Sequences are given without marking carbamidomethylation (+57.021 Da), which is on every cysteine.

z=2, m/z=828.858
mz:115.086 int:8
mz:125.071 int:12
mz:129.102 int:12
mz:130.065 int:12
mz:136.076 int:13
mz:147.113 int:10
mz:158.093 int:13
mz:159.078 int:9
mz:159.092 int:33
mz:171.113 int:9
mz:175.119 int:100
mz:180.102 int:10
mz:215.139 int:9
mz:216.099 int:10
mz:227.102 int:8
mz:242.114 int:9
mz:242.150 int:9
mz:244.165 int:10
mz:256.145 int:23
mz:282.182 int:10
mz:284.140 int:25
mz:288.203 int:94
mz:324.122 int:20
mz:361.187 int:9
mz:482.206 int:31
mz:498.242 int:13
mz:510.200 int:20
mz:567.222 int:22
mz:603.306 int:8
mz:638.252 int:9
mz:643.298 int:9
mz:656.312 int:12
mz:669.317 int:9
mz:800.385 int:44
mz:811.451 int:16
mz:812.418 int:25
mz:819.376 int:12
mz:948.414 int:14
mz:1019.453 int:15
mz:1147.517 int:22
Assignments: y_1 +R = 175.119 | y_3 +AD = 361.187 | y_4 +H = 498.242 | y_6 +SA = 656.312 | y_7 +Y = 819.376 | y_8 +E = 948.414 | y_9 +A = 1019.453 | y_11 +GA = 1147.517 | b_3 +(pyro)-QDP = 324.122 | b_4 +W = 510.200 | b_5 +G = 567.222 | b_6 +A = 638.252 | y_1-NH3 = 158.093 | a_4 = 482.206 | internal-SA = 159.078 | internal-PW-CO = 256.145 | internal-PW = 284.140 | Imm-Y = 136.076 | Imm-W = 159.092
Candidates, best first:
1. (pyro)-QDPWGAAEYSAHADR (confidence 0.99)
PTMs: cyclisation to pyroglutamate on the N-terminus | Elemental formula: C72H97N21O25 | Theoretical neutral mass: 1655.6964 Da | Intensity explained: 55% | Backbone bonds with an ion: 10 of 14 | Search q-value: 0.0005 | Precursor neutral mass: 1655.701 Da

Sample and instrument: The sample was sourced from Chlamydomonas reinhardtii. Conditions of this sample: strain: M32; genotype: wild type; material: isolated cilia. Enzyme: trypsin. Precursors were fragmented using HCD; instrument: Q Exactive HF.